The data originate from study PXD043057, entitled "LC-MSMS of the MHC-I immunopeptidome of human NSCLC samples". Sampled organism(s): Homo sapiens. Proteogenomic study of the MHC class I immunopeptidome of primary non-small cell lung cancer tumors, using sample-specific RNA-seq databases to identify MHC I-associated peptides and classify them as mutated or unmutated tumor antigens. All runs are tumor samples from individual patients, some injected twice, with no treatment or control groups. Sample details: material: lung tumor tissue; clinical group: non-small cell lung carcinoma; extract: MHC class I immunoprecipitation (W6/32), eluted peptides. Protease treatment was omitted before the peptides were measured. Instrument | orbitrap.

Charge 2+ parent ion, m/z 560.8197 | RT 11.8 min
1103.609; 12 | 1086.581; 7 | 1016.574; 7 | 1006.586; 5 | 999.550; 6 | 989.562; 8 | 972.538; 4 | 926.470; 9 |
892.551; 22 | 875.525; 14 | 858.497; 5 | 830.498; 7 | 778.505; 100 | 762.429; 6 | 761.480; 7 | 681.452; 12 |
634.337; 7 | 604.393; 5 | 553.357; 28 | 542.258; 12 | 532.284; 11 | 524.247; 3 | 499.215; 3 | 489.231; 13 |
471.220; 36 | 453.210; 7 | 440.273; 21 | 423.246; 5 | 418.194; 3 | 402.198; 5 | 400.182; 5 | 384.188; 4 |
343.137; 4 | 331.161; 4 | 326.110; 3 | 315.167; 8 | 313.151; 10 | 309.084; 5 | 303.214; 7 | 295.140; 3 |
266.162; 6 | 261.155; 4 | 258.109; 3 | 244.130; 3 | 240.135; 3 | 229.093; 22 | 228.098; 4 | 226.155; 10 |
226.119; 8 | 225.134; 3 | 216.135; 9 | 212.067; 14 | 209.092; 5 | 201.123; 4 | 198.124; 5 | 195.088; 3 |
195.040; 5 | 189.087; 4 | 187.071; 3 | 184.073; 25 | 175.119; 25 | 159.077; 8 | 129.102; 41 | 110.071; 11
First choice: NNNPKIHKR (confident, 99%)
Formula: C47H81N19O13 | Calculated mass: 1119.6261 Da | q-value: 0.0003 | Protein match: Ral guanine nucleotide dissociation stimulator-like 1 (RGL1, Q9NZL6) | Position in protein: 618-626 | Residues whose order the peaks leave open: none
Assignments:
778.505,y6
553.357,y4
175.119,y1
229.093,b2
892.551,y7
440.273,y3
875.525,y7-NH3
212.067,b2-NH3
681.452,y5
110.071,imm(H)
226.155,internal PK
989.562,y8-NH3
303.214,y2
761.480,y6-NH3
266.162,internal HK
1006.586,y8
604.393,internal PKIHK
423.246,y3-NH3
343.137,b3
326.110,b3-NH3